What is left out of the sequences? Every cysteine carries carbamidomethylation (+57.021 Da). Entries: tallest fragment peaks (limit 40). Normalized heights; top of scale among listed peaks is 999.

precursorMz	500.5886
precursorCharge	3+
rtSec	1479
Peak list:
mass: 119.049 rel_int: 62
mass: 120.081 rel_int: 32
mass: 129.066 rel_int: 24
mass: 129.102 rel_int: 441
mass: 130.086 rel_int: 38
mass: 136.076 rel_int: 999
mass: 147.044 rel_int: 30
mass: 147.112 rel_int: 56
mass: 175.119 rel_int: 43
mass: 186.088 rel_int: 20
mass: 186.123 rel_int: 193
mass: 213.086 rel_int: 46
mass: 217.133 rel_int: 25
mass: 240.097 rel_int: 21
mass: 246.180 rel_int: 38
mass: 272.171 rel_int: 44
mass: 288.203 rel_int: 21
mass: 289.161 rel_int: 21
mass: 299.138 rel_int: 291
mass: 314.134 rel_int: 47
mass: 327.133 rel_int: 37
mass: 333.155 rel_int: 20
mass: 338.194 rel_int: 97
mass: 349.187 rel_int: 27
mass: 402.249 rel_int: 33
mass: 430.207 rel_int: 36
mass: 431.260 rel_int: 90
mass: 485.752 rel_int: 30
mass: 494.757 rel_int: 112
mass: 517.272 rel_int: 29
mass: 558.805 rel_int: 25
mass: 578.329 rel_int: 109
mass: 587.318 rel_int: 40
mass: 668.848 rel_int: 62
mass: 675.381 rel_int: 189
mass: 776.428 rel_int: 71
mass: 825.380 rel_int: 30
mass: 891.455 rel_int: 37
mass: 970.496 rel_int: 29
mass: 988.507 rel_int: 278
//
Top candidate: YYGKPDTPFGQVK
Est. probability: 0.99
Runners-up: none
Modifications: none | Calculated mass: 1498.7456 Da | Error: -1.1 ppm | Explained intensity: 91% | Precursor neutral mass: 1498.744 Da | Order taken from the database: G10-Q11
Fragment matches:
ion	m/z
Imm-Y	136.076
y1-H2O	129.102
a2	299.138
y9	988.507
internal-GK	186.123
y6	675.381
y9²⁺	494.757
y5	578.329
y6²⁺	338.194
y4	431.260
y7	776.428
y12²⁺	668.848
y1	147.112
internal-PDT	314.134
internal-PD	213.086
y11²⁺	587.318
y1-NH3	130.086
y2	246.180
y8	891.455
b2	327.133
internal-PFGQ	430.207
Imm-F	120.081
y9-H2O²⁺	485.752
b7	825.380
y9-H2O	970.496
internal-YGK	349.187
y10²⁺	558.805
internal-FGQ	333.155
internal-GQ	186.088

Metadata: Conditions of this sample: material: salivary glands (mature females); extract: soluble protein, trypsin digest. Proteolysis: trypsin. Acquired on Q Exactive Plus.